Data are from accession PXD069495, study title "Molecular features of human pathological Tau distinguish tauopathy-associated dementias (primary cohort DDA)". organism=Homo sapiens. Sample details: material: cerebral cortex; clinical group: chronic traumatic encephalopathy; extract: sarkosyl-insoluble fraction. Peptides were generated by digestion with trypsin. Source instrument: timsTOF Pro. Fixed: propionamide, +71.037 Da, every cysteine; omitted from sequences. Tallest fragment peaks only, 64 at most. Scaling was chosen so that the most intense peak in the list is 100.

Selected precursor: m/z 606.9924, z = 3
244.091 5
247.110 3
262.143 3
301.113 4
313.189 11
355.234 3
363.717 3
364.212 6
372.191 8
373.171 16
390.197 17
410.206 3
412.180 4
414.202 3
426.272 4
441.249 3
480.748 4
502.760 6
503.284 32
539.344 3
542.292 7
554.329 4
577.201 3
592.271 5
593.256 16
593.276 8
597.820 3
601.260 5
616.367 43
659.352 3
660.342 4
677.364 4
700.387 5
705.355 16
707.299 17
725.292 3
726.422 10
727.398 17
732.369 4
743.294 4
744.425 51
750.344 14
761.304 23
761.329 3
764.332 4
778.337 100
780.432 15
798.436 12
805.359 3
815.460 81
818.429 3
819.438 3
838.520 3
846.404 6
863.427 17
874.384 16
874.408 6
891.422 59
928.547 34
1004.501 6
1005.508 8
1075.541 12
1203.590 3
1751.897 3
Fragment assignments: y2 +DK (262.143), y3 +Q (390.197), y4 +I (503.284), y5 +L (616.367), y6 +Q (744.425), y7 +A (815.460), y8 +L (928.547), b5 (593.256), b6 +N (707.299), b7 +A (778.337), b8 +L (891.422), b9 +L (1004.501), b9^2 (502.760), b10 +A (1075.541), b11 +Q (1203.590), y3-H2O (372.191), y3-NH3 (373.171), y6-H2O (726.422), y6-NH3 (727.398), y7-NH3 (798.436), b7-NH3 (761.304), a7 (750.344), a8 (863.427), int QD (244.091), int DNA (301.113), int LAQ (313.189), int QLI (355.234), int LLAQ (426.272)
Possible peptides:
1. GEYKDNALLAQLIQDK - 0.99
Elemental formula: C80H131N21O27
Calculated monoisotopic mass: 1817.9523 Da
Error: +1.7 ppm
Cleavages seen: 10 of 15
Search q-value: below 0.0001
Protein match: Syntaxin-binding protein 1 (STXBP1, P61764)
Order taken from the database: G1-D5, D15-K16